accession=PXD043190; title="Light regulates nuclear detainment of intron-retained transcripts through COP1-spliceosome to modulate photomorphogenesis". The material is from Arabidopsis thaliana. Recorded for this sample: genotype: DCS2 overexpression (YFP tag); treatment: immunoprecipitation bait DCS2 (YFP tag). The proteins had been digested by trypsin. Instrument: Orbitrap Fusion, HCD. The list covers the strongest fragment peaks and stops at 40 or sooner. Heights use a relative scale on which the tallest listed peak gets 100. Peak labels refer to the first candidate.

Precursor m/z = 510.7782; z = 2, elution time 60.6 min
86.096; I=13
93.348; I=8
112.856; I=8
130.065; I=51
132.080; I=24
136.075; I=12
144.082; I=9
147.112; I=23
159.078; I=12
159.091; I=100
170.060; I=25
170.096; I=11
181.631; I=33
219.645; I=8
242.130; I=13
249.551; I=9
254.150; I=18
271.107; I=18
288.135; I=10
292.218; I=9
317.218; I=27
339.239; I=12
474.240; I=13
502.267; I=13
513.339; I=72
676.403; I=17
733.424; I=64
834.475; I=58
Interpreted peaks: y1 147.112, y3 317.218, y5 513.339, y6 676.403, y7 733.424, y8 834.475, b2 288.135, p-17(2+) 502.267, int. TG 159.078, int. PVG 254.150, imm L/I 86.096, imm Y 136.075, imm W 159.091
Best hit: WTGYPVGIK
Confidence: 99%
Elemental formula: C50H73N11O12
Calculated monoisotopic mass: 1019.5440 Da
Intensity explained: 64%
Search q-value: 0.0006